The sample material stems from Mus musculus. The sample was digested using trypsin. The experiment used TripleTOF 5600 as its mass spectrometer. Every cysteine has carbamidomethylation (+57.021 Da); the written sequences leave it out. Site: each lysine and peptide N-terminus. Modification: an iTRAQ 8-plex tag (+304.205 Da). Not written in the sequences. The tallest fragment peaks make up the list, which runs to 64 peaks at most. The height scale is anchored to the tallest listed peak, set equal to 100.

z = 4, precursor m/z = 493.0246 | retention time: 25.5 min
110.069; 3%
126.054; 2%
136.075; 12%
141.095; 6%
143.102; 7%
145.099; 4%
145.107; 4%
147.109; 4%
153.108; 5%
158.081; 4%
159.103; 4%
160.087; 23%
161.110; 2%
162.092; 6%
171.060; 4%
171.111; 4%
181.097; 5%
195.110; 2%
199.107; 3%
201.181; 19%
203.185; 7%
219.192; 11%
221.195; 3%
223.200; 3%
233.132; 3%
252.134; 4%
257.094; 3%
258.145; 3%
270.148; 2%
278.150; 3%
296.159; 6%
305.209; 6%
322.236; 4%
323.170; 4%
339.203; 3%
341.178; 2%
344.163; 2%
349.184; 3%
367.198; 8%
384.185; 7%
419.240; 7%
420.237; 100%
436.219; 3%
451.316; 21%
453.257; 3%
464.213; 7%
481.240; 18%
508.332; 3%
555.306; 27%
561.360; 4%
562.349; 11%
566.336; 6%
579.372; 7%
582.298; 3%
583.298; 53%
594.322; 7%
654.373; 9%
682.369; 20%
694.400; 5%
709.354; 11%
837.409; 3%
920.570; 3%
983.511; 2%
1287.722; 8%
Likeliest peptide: DYVPPTANLDQK
Confidence in the match: very high
Chemical formula: C74[13C]14H141N21[15N]2O27; Precursor error: -4.3 ppm; Matched intensity: 63%; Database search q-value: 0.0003; Species: Mus musculus; Neutral mass: 1968.069 Da; Order taken from the database: P4-L9
Peak assignments: 420.237 = b(1), 583.298 = b(2), 555.306 = a(2), 451.316 = y(1), 682.369 = b(3), 481.240 = internal-PPTAN, 136.075 = Y immonium, 562.349 = y(2)-17, 654.373 = a(3), 1287.722 = y(9), 367.198 = internal-PPTA, 384.185 = internal-PTAN, 594.322 = internal-PPTANL, 579.372 = y(2), 305.209 = tag ion, 296.159 = internal-PPT, 181.097 = internal-PT-18, 694.400 = y(3), 171.111 = internal-PT-28, 561.360 = y(2)-18, 199.107 = internal-PT, 278.150 = internal-PPT-18, 195.110 = internal-PP